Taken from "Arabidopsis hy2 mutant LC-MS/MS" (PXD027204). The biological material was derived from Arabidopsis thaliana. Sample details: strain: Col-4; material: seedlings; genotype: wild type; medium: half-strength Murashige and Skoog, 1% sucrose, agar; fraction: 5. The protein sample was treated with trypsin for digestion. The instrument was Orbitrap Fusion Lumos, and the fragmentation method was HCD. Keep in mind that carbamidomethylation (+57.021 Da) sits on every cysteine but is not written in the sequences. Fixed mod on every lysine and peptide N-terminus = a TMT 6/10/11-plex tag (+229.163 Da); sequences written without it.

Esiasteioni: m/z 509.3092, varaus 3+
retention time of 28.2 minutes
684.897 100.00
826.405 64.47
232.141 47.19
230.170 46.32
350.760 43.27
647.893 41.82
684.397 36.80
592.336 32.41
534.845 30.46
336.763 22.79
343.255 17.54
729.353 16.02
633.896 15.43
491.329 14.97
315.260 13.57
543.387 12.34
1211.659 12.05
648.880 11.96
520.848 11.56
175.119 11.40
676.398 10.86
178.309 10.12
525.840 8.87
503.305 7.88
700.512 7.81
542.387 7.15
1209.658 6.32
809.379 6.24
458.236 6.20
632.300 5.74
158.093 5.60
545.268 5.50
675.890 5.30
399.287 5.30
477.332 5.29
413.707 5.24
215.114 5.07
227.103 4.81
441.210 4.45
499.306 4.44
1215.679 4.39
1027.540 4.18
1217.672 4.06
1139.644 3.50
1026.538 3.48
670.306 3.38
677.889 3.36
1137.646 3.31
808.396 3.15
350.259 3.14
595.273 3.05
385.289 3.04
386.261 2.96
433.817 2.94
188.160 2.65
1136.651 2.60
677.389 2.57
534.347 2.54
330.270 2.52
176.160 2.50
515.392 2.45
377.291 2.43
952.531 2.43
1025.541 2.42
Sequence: IKPPSSPEGR
Confidence in the match: 0.99
Modified residues: only the fixed ones | Elemental formula: C62[13C]8H118N16[15N]2O19 | Error: +1.8 ppm | Bond coverage: 8 of 9 | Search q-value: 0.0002
Peaks accounted for:
158.093 → y1-NH3
175.119 → y1
215.114 → y2-NH3
227.103 → internal PE
230.170 → cleaved tag
232.141 → y2
315.260 → a1
343.255 → b1
350.760 → b2++
399.287 → b3++
413.707 → y8++
441.210 → y4-NH3
458.236 → y4
491.329 → b5++
503.305 → prec-H2O+++
525.840 → b6-H2O++
534.845 → b6++
545.268 → y5
592.336 → y9++
595.273 → internal PPSSPE
632.300 → y6
647.893 → b8++
676.398 → b9++
700.512 → b2
729.353 → y7
808.396 → y8-H2O
809.379 → y8-NH3
826.405 → y8